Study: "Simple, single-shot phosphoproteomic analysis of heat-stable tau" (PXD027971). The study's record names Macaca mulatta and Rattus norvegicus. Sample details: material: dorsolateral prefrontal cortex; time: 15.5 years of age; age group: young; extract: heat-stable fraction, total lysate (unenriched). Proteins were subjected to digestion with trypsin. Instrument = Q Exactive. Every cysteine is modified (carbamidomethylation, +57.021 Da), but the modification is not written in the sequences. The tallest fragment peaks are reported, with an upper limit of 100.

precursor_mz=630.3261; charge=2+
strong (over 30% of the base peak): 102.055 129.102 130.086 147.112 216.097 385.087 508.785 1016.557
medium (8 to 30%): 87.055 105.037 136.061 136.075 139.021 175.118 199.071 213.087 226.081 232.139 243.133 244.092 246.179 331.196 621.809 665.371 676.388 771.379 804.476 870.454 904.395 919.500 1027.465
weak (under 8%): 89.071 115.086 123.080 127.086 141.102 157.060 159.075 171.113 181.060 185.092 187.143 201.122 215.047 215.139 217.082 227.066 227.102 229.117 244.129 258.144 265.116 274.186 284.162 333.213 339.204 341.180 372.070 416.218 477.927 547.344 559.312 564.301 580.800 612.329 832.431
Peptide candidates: {"NEPDKETSLVK": "99%"}
Elemental formula: C53H90N14O21; Calculated mass: 1258.6405 Da; Bond coverage: 7 of 10; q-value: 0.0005; Protein: Centrosomal protein of 170 kDa (CEP170, H9G2K0); Species: Macaca mulatta; Precursor neutral mass: 1258.638 Da; Order not fixed by the main ion series: N1-E2, T7-L9
Ion assignments: y1-H2O (129.102) | y9 (1016.557) | y1 (147.112) | a2 (216.097) | y9++ (508.785) | immonium E (102.055) | y1-NH3 (130.086) | b2 (244.092) | b2-H2O (226.081) | y7 (804.476) | y2 (246.179) | a1 (87.055) | y8 (919.500) | PD internal (213.087) | p-NH3++ (621.809) | y6 (676.388) | DK internal (244.129) | PDK internal (341.180) | KE internal (258.144) | SL internal (201.122) | PD-CO internal (185.092) | y10-H2O++ (564.301) | y5 (547.344) | EP internal (227.102) | b2-NH3 (227.066)